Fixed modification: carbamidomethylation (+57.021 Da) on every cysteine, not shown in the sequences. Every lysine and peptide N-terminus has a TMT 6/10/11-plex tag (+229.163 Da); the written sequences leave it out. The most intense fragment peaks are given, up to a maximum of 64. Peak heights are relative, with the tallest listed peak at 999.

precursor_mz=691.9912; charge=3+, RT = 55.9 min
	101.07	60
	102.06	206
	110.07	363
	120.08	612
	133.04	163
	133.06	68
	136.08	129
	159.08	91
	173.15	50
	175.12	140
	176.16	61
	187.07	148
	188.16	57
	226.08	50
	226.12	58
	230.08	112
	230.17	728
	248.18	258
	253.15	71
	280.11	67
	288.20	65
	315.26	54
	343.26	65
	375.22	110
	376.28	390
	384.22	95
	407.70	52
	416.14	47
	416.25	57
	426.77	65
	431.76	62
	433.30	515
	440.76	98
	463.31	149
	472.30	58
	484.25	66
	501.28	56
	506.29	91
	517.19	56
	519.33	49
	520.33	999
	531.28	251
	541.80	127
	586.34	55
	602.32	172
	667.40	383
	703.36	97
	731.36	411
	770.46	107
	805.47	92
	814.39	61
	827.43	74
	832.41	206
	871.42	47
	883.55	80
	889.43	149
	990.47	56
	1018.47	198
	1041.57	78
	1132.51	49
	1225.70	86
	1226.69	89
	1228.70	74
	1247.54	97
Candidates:
* WDAETGENDCFSGK 99%
Precursor error: +0.1 ppm | Bonds covered: 13 of 13 | From protein: WD repeat domain 1 (WDR1, I3KX23) | Cleavage: one end was not made by the enzyme | Order not shown by the fragments: none
Fragment assignments: y1 = 376.28, y2 = 433.30, y3 = 520.33, y4 = 667.40, y5 = 827.43, b1 = 416.25, b2 = 531.28, b3 = 602.32, b4 = 731.36, b5 = 832.41, b6 = 889.43, b7 = 1018.47, b8 = 1132.51, b9 = 1247.54, b5-18 = 814.39, b6-18 = 871.42, a4 = 703.36, a7 = 990.47, int TG = 159.08, int DA = 187.07, int ND = 230.08, int GEND = 416.14, E immonium = 102.06, F immonium = 120.08, C(cam) immonium = 133.04, whole tag = 230.17

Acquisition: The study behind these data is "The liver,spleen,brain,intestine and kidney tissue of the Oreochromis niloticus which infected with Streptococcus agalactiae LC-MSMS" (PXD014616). This sample is of Oreochromis niloticus niloticus origin. Recorded for this sample: fraction: 5. The digest was prepared with trypsin. Which instrument and fragmentation? Q Exactive and HCD.